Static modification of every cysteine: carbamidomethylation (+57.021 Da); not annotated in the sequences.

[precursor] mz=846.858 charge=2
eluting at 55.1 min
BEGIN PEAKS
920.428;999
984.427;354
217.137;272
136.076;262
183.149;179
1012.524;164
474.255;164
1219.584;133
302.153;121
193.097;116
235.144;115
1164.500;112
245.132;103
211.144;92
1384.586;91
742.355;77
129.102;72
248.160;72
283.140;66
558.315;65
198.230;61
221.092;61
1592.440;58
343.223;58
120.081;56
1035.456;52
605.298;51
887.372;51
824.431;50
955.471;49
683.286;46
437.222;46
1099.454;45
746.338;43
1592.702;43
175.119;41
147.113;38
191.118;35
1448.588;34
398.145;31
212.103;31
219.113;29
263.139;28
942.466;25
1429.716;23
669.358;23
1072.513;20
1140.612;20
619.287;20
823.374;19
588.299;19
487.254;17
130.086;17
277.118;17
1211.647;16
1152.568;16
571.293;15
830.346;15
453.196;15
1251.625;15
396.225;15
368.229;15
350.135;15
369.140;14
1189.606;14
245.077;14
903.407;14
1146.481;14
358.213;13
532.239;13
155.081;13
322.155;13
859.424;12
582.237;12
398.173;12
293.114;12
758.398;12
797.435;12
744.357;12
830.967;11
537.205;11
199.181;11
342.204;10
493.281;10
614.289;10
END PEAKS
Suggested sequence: MLGYEDPGFTEMM[Oxidation]R
Chance of being right: 90%
Other contenders: MLGYEDPGFTEM[Oxidation]MR [10%]
Same sequence; the site is what is uncertain.
Formula: C72H109N17O24S3
Monoisotopic mass: 1691.6994 Da
Bonds covered: 11 of 13
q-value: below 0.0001
Species: Schistosoma mansoni
Neutral mass: 1691.701 Da
Fragment assignments (best match): 175.119 is y1, 322.155 is y2, 453.196 is y3, 582.237 is y4, 683.286 is y5, 830.346 is y6, 887.372 is y7, 984.427 is y8, 1099.454 is y9, 1448.588 is y12, 245.132 is b2, 302.153 is b3, 619.287 is y5-CH4SO, 823.374 is y7-CH4SO, 920.428 is y8-CH4SO, 1035.456 is y9-CH4SO, 1164.500 is y10-CH4SO, 1384.586 is y12-CH4SO, 217.137 is a2, 350.135 is internal GYE, 532.239 is internal PGFTE, 120.081 is immonium F, 136.076 is immonium Y

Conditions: Derived from Schistosoma mansoni. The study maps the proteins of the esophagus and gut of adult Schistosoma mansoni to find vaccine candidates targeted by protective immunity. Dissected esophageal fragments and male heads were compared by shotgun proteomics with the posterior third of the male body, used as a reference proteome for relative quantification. Recorded for this sample: material: esophageal fragment; time: adult, 45 days after mouse infection. The peptides come from proteins digested with trypsin.